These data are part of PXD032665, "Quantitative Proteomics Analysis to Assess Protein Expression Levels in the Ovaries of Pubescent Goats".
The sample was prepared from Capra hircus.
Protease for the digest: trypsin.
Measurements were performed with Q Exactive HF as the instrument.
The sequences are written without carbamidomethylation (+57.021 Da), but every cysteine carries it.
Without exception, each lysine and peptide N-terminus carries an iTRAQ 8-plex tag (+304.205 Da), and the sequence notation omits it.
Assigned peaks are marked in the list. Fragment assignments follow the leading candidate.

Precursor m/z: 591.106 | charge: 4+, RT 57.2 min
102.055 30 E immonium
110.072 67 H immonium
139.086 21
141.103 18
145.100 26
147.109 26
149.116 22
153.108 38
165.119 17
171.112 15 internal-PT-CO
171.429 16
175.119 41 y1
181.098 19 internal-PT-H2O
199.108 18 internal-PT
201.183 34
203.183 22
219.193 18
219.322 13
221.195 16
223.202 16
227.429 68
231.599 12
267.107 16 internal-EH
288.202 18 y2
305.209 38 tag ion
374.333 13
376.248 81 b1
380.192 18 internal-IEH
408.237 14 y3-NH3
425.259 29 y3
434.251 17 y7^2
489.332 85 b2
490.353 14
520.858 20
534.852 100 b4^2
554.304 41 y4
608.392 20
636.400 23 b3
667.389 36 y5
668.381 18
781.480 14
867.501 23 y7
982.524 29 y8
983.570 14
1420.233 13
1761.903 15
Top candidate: ALFKPTIDSIIEHLR, 99%
Mods: only the fixed ones | Formula: C95[13C]14H181N27[15N]2O28 | Theoretical neutral mass: 2360.4041 Da | Matched intensity: 59% | Bond coverage: 11 of 14 | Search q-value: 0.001 | Observed mass: 2360.395 Da | Peptide ends: one end was not made by the enzyme | Order not fixed by the main ion series: P5-I7, S9-I10